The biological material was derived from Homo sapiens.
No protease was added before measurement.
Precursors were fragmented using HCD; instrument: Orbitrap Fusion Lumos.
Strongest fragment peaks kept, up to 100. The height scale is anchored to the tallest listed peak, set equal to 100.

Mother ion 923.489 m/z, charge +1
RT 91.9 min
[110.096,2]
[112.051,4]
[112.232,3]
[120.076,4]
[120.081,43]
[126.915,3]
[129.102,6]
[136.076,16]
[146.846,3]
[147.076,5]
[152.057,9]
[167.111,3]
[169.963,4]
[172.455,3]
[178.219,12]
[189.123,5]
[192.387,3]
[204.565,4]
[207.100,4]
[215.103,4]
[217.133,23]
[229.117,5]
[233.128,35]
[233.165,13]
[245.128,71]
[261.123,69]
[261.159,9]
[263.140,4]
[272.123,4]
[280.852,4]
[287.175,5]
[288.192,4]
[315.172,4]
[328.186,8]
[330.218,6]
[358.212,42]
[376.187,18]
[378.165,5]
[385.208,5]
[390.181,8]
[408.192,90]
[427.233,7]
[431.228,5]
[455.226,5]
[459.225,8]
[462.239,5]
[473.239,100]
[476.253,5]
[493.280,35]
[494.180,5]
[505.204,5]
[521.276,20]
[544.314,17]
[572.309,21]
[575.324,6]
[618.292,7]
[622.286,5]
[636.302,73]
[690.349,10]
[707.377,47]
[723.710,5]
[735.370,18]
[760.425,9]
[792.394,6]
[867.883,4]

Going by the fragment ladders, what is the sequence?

The precursor appears at m/z 923.489 with charge 1+; its neutral mass is 922.482 Da.

y ladder from the C-terminus, baseline water + proton = 19.018:
y2 189.123: +170.105 = tentatively A + V, or G + L/I, order unknown
y3 288.192: +99.069 = V
y ion 760.425: +472.233 = an unresolved gap
Difference between MH+ and the last y ion: 163.06 = Y

We read the b series from the N-terminus, starting from a proton (1.007):
b2 261.123: +260.116 = tentatively L/I + M(+15.99), or P + Y, order unknown
b3 408.192: +147.069 = F
b4 521.276: +113.084 = L/I
b5 636.302: +115.026 = D
b6 735.370: +99.068 = V
b7 792.394: +57.024 = G
The last b ion falls 113.08 short of MH+ minus water, which corresponds to L/I

Given the precursor mass, the b ion at 261.123 and the y ion at 760.425 break bonds that are 97.05 apart: P

The matched sequence, YPFIDVGL, has a theoretical mass of 922.480 Da. The mass differences alone cannot distinguish L from I.

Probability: 99%
Fragment assignments: 120.081 -> imm F; 136.076 -> imm Y; 189.123 -> y2; 215.103 -> internal DV; 217.133 -> internal PF-CO; 229.117 -> internal ID; 233.128 -> a2; 233.165 -> internal FI-CO; 245.128 -> internal PF; 261.123 -> b2; 261.159 -> internal FI; 272.123 -> internal DVG; 288.192 -> y3; 328.186 -> internal IDV; 358.212 -> internal PFI; 376.187 -> internal FID; 385.208 -> y4-H2O; 408.192 -> b3; 473.239 -> internal PFID; 493.280 -> a4; 521.276 -> b4; 572.309 -> internal PFIDV; 618.292 -> b5-H2O; 636.302 -> b5; 707.377 -> a6; 735.370 -> b6; 760.425 -> y7; 792.394 -> b7